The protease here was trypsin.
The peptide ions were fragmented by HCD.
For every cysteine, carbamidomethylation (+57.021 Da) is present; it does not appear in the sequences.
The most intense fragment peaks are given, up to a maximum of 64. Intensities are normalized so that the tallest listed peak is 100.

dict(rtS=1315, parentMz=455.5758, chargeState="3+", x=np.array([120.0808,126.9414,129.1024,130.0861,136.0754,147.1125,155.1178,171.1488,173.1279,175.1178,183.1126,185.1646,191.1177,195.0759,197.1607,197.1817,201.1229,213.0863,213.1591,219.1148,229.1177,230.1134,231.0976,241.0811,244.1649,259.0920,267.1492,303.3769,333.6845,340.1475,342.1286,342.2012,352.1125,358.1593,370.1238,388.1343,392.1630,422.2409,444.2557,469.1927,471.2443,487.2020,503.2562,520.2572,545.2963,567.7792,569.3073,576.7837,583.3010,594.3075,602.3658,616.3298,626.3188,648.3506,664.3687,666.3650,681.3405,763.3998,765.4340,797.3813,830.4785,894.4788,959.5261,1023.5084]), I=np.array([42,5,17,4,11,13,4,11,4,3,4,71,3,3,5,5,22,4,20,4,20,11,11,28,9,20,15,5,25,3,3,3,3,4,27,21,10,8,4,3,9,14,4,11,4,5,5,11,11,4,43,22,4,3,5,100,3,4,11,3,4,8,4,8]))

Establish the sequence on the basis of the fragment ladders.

The precursor's neutral mass is 1363.706 Da, given m/z 455.5758 and charge 3+.

y ions read from the C-terminal end; the starting point is water plus a proton (19.018):
y1 147.1125: +128.0947 = K
y3 422.2409: +275.1284 = possibly F + Q, or K + M(+15.99) (order not shown)
y4 569.3073: +147.0664 = F
y5 666.3650: +97.0577 = P
y6 765.4340: +99.0690 = V
y7 894.4788: +129.0448 = E
y8 1023.5084: +129.0296 = E
What is left from the last y ion to MH+: 341.20 = a gap, not read here

Start at 1.007 (a proton) and follow the b series from the N-terminus:
b2 213.1591: +212.1518 = possibly L/I + V (order not shown)
b3 342.2012: +129.0421 = E
b4 471.2443: +129.0431 = E

So far the sequence reads [212.1518]EEEVPF[275.1284]K, with masses in place of the unread parts.

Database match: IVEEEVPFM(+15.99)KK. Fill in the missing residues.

IV weighs 212.152, for the gap of 212.1518.
M(+15.99)K weighs 275.130, for the gap of 275.1284.
Calculated mass 1363.706 Da; observed 1363.706 Da.

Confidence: confident
Peak labels:
  147.1125 y1
  422.2409 y3
  569.3073 y4
  666.3650 y5
  333.6845 y5^2+
  765.4340 y6
  894.4788 y7
  1023.5084 y8
  576.7837 y9^2+
  626.3188 y10^2+
  213.1591 b2
  342.2012 b3
  471.2443 b4
  129.1024 y1-18
  130.0861 y1-17
  602.3658 y5-64
  830.4785 y7-64
  503.2562 y8-18^2+
  567.7792 y9-18^2+
  681.3405 b6-18
  185.1646 a2
  201.1229 int. VE-28
  229.1177 int. VE
  231.0976 int. EE-28
  241.0811 int. EE-18
  259.0920 int. EE
  340.1475 int. VEE-18
  358.1593 int. VEE
  370.1238 int. EEE-18
  388.1343 int. EEE
  392.1630 int. PFM(+15.99)
  487.2020 int. VEEE
  520.2572 int. PFM(+15.99)K
  120.0808 imm F